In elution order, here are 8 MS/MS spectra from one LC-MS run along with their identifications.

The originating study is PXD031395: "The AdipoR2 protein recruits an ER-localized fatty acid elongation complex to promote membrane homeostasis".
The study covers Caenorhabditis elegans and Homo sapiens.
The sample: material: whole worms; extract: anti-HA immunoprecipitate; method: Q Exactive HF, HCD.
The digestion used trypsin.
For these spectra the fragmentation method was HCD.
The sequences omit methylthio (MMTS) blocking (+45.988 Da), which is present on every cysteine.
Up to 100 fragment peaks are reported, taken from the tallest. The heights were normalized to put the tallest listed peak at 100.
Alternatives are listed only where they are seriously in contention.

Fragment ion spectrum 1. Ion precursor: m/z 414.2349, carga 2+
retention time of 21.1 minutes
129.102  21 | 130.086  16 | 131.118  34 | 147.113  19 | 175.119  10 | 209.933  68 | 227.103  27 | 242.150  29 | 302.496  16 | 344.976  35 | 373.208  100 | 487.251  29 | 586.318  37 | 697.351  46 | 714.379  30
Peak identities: y(1)-H2O 129.102, y(1)-NH3 130.086, y(1) 147.113, PE internal 227.103, b(2) 242.150, y(3) 373.208, y(4) 487.251, y(5) 586.318, y(6)-NH3 697.351, y(6) 714.379
Leading candidate: IQVNPEK
Probability: 0.99
Monoisotopic mass: 826.4549 Da | Explained intensity: 68% | Bonds covered: 5 of 6 | Neutral mass: 826.455 Da

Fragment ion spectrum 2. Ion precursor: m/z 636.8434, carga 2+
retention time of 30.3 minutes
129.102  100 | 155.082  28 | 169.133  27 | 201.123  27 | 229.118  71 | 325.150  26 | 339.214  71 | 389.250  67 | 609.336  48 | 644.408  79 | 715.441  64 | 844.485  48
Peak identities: y(1)-H2O 129.102, a(2) 201.123, b(2) 229.118, y(4) 389.250, y(7) 644.408, y(8) 715.441, y(9) 844.485
Leading candidate: LDEAEAAALKGGK
Probability: 0.90
Monoisotopic mass: 1271.6721 Da | Explained intensity: 69% | Bonds covered: 5 of 12 | Neutral mass: 1271.672 Da

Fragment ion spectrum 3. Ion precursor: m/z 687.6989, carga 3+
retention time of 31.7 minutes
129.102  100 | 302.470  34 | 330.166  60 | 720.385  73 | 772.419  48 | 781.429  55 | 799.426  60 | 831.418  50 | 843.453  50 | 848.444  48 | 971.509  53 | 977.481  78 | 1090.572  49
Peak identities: y(1)-H2O 129.102, SEI internal 330.166, y(6) 720.385, b(7) 772.419, y(7)-NH3 831.418, b(8) 843.453, y(7) 848.444, b(9) 971.509, y(8) 977.481, y(9) 1090.572
Leading candidate: KSEITVNAQLEQSTEQKK
Probability: 0.90
Monoisotopic mass: 2060.0750 Da | Explained intensity: 80% | Bonds covered: 6 of 17 | Neutral mass: 2060.075 Da

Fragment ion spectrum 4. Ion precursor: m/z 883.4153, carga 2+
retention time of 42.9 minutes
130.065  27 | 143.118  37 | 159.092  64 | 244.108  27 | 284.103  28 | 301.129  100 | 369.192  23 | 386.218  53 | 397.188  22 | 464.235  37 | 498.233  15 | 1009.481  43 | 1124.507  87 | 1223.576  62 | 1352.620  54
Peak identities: Imm-W 159.092, b(2) 244.108, b(3) 301.129, y(4) 464.235, y(9) 1009.481, y(10) 1124.507, y(11) 1223.576, y(12) 1352.620
Leading candidate: WGGIEVDSTTQQTSEK
Probability: 0.90
Monoisotopic mass: 1764.8166 Da | Explained intensity: 70% | Bonds covered: 7 of 15 | Neutral mass: 1764.816 Da

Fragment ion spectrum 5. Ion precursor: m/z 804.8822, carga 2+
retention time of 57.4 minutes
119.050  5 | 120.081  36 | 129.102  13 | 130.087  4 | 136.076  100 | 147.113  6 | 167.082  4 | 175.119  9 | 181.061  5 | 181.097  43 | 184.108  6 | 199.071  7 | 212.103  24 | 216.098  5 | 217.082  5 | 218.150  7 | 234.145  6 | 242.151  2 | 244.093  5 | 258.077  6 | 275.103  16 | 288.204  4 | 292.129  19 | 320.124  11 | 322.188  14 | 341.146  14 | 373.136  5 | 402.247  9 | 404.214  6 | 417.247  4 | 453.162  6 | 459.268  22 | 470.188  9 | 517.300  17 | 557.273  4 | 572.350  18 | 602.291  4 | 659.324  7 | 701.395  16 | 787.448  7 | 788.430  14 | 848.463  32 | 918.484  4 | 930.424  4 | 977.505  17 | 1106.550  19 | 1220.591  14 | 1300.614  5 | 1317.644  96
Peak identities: Imm-F 120.081, Imm-Y 136.076, y(1) 175.119, PN-CO internal 184.108, PN internal 212.103, NE-CO internal 216.098, NE internal 244.093, b(2)-NH3 275.103, y(2) 288.204, b(2) 292.129, PNE internal 341.146, NEE internal 373.136, y(3) 402.247, y(4) 459.268, PNEE internal 470.188, y(5) 572.350, y(10)-NH3++ 602.291, y(11)++ 659.324, y(6) 701.395, y(7) 848.463, y(8) 977.505, y(9) 1106.550, y(10) 1220.591, y(11)-NH3 1300.614, y(11) 1317.644
Leading candidate: YQPNEEFEIGNLR
Probability: 0.99
Monoisotopic mass: 1607.7580 Da | Explained intensity: 71% | Bonds covered: 11 of 12 | Neutral mass: 1607.750 Da

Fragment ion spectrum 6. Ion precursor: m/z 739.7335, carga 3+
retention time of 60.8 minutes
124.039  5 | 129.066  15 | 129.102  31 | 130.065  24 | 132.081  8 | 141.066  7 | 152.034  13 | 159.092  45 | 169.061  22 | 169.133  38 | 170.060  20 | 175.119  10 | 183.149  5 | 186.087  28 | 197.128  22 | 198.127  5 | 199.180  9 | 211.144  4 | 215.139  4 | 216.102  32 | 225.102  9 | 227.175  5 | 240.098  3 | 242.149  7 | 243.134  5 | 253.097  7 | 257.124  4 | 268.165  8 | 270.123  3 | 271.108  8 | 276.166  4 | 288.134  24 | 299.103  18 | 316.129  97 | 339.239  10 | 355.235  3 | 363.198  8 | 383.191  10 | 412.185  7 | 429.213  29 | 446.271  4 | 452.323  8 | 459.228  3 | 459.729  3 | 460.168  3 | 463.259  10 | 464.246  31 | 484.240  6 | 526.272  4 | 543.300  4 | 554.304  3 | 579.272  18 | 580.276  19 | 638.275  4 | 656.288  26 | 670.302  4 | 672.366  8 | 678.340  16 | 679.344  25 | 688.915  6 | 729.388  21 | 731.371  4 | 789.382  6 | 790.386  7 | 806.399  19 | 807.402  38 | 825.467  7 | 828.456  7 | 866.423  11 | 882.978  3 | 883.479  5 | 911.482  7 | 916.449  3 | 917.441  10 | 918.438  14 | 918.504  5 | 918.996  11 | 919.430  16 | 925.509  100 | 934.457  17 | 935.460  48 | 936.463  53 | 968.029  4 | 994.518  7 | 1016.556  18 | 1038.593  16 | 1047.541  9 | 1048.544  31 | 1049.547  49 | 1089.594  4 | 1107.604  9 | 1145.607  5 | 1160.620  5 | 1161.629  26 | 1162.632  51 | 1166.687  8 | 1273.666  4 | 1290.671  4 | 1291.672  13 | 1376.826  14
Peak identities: b(2)-NH3 169.061, y(1) 175.119, b(2) 186.087, y(4) 446.271, y(9)++ 463.259, y(6) 672.366, y(13)++ 688.915, y(7) 729.388, y(16)++ 825.467, y(8) 828.456, y(17)++ 882.978, y(17)++ isotope 883.479, y(18)++ 918.504, y(9) 925.509, y(19)++ 968.029, y(20)++ 1016.556, y(10) 1038.593, y(11) 1166.687, y(13) 1376.826
Leading candidate: GQPVADTGDPIKIPVGPETLGR
Probability: 0.99
Monoisotopic mass: 2216.1801 Da | Explained intensity: 20% | Bonds covered: 14 of 21 | Neutral mass: 2216.179 Da
Further peaks fit a co-eluting peptide: WELLQQVDTSTR/2 at m/z 738.38, with y(2) 276.166, b(2) 316.129, y(3) 363.198, b(3) 429.213, y(4) 464.246, y(5) 579.272, y(6) 678.340, y(7) 806.399, y(8) 934.457, y(9) 1047.541, y(10) 1160.620

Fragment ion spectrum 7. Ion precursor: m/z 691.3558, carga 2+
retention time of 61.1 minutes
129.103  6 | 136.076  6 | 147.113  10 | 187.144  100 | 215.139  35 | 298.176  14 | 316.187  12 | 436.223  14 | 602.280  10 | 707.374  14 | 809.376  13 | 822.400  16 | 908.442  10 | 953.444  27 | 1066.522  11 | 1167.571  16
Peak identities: y(1)-H2O 129.103, y(1) 147.113, a(2) 187.144, b(2) 215.139, b(3)-H2O 298.176, b(3) 316.187, y(4) 436.223, y(7) 707.374, y(8) 822.400, y(9) 953.444, y(10) 1066.522, y(11) 1167.571
Leading candidate: TLTIMDTGIGMTK
Probability: 0.99
Monoisotopic mass: 1380.6993 Da | Explained intensity: 87% | Bonds covered: 7 of 12 | Neutral mass: 1380.697 Da

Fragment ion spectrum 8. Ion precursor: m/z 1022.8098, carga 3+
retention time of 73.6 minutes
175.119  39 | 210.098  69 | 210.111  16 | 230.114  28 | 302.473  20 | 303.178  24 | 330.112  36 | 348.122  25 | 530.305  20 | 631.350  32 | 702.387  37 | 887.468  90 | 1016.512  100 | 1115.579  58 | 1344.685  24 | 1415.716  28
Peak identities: y(1) 175.119, TQ internal 230.114, y(2) 303.178, b(3)-H2O 330.112, b(3) 348.122, y(4) 530.305, y(5) 631.350, y(6) 702.387, y(8) 887.468, y(9) 1016.512, y(10) 1115.579, y(12) 1344.685, y(13) 1415.716
Leading candidate: EAM[+15.9949]CPGVSGEDSSLLLATQVEGQATNLQR
Probability: 0.90
Monoisotopic mass: 3065.4104 Da | Explained intensity: 84% | Bonds covered: 11 of 28 | Neutral mass: 3065.408 Da